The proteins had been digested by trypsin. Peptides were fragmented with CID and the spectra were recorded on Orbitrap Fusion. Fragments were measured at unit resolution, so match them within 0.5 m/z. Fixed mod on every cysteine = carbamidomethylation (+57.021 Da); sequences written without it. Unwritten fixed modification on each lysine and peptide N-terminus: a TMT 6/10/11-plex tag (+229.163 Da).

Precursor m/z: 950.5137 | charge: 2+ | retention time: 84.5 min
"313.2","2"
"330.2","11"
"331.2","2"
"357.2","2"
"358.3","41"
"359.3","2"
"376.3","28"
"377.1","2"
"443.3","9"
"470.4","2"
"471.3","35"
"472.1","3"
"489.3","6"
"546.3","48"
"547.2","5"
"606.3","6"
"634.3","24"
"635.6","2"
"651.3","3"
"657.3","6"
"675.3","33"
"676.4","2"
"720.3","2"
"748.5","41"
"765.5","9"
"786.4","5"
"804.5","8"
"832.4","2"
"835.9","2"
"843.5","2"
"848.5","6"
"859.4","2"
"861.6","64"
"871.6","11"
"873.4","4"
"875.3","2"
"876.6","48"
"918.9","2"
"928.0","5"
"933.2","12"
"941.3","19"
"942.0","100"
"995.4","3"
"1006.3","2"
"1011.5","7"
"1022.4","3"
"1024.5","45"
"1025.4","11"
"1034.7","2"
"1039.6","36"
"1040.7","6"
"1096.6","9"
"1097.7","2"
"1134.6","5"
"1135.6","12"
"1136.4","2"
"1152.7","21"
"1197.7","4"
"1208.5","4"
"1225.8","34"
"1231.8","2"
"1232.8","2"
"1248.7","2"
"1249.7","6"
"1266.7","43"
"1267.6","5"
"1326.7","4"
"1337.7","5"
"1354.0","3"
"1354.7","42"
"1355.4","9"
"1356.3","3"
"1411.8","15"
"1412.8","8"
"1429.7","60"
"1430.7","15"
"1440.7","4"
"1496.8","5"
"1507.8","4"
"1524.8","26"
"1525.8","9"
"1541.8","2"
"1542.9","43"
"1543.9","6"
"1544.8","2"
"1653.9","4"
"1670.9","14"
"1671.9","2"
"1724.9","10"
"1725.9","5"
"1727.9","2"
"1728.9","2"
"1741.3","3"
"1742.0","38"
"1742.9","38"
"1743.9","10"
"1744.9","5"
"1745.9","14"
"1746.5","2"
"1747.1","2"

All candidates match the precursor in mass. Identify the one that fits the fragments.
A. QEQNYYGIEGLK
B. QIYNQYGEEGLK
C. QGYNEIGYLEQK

Candidate B.

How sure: 99%
Fragment ions:
- a1, 330.2
- b1, 358.3
- y1, 376.3
- y1 iso1, 377.1
- a2, 443.3
- b2, 471.3
- b2 iso1, 472.1
- y2, 489.3
- y3, 546.3
- y3 iso1, 547.2
- b3 or y9(2+), 634.3
- y4, 675.3
- y4 iso1, 676.4
- b4, 748.5
- y5-H2O, 786.4
- y5, 804.5
- y6-H2O, 843.5
- a5, 848.5
- y6, 861.6
- b5, 876.6
- precursor-H2O(2+), 941.3
- y7, 1024.5
- y7 iso1, 1025.4
- b6, 1039.6
- b6 iso1, 1040.7
- b7, 1096.6
- b7 iso1, 1097.7
- y8-H2O, 1134.6
- y8-NH3, 1135.6
- y8-NH3 iso1, 1136.4
- y8, 1152.7
- a8, 1197.7
- b8-NH3, 1208.5
- b8, 1225.8
- y9-H2O, 1248.7
- y9-NH3, 1249.7
- y9, 1266.7
- y9 iso1, 1267.6
- a9, 1326.7
- b9-NH3, 1337.7
- b9, 1354.7
- b10, 1411.8
- y10, 1429.7
- y10 iso1, 1430.7
- a11, 1496.8
- b11-NH3, 1507.8
- b11, 1524.8
- b11 iso1, 1525.8
- y11, 1542.9
- y11 iso1, 1543.9